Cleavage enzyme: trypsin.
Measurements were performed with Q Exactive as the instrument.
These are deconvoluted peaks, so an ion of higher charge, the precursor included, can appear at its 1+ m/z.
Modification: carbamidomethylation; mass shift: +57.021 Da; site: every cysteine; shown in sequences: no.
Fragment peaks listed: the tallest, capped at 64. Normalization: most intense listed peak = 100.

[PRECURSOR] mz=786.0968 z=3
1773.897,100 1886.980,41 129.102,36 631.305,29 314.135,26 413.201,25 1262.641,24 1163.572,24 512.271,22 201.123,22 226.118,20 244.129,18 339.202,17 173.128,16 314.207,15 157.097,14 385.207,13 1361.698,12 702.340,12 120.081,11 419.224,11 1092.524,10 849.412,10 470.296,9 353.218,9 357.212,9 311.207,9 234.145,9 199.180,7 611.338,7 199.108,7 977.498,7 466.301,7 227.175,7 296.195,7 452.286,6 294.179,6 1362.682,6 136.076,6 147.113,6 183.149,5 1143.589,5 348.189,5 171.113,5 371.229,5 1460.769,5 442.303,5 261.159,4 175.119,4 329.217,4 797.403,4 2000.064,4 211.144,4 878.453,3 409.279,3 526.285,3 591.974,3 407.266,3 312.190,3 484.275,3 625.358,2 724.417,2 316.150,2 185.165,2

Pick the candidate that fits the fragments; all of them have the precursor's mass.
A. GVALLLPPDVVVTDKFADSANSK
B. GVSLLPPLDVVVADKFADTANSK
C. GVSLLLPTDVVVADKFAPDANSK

Answer: C (GVSLLLPTDVVVADKFAPDANSK).

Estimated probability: 99%
Fragment annotation: 1773.897 (y17) | 1886.980 (y18) | 129.102 (a2) | 631.305 (y6) | 314.135 (int PTD) | 413.201 (int PTDV) | 1262.641 (y12) | 1163.572 (y11) | 512.271 (int PTDVV) | 201.123 (int SL) | 226.118 (b3-H2O) | 244.129 (b3) | 339.202 (b4-H2O) | 173.128 (int SL-CO) | 314.207 (int SLL) | 157.097 (b2) | 385.207 (int VVAD) | 1361.698 (y13) | 702.340 (y7) | 120.081 (imm F) | 419.224 (y4) | 1092.524 (y10) | 849.412 (y8) | 470.296 (b5) | 357.212 (b4) | 234.145 (y2) | 199.180 (int LL-CO) | 611.338 (int PTDVVV) | 199.108 (int PT) | 977.498 (y9) | 227.175 (int LL) | 296.195 (int SLL-H2O) | 452.286 (b5-H2O) | 294.179 (int LPT-H2O) | 147.113 (y1) | 183.149 (int LP-CO) | 348.189 (y3) | 171.113 (int VA) | 1460.769 (y14) | 442.303 (a5) | 329.217 (a4) | 2000.064 (y19) | 211.144 (int LP) | 878.453 (y17-H2O(2+)) | 312.190 (int LPT) | 316.150 (int TDV)